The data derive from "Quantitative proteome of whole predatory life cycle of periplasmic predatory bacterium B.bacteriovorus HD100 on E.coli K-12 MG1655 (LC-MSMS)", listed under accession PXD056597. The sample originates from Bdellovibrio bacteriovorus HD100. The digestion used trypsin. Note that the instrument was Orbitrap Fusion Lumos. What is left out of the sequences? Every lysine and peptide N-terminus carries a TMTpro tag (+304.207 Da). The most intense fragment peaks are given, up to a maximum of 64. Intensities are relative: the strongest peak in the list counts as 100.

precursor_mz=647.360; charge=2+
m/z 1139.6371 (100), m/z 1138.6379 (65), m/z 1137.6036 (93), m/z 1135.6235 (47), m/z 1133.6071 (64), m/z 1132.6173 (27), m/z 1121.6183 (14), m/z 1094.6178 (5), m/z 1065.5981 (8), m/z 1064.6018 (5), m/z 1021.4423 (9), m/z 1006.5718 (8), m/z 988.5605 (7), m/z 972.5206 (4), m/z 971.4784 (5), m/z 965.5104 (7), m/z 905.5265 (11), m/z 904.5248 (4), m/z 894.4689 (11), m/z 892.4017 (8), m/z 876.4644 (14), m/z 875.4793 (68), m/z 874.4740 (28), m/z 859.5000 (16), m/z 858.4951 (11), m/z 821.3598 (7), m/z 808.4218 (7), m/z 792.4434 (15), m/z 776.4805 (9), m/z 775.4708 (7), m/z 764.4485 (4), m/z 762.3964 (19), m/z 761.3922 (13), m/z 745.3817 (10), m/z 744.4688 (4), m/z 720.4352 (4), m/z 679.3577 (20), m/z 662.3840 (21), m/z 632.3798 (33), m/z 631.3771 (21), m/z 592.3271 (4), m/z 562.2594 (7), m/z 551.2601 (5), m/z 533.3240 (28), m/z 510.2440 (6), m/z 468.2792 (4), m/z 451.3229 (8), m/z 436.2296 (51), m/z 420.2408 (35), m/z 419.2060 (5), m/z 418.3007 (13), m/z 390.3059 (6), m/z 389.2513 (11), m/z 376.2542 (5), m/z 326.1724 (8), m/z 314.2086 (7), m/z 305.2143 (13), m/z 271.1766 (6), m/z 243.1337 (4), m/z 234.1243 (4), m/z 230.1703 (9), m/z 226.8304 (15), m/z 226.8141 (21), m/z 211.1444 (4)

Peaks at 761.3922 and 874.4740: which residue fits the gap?
Observed difference: 113.0818. Matching residue: leucine or isoleucine (L/I). Residue mass: 113.0841.

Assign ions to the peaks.
436.2296 y3; 551.2601 y4; 761.3922 y6; 874.4740 y7; 420.2408 b1; 533.3240 b2; 858.4951 b5; 972.5206 b6; 419.2060 y3-NH3; 305.2143 cleaved tag

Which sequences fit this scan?
DIPLDNFR
ID confidence: very likely, 95%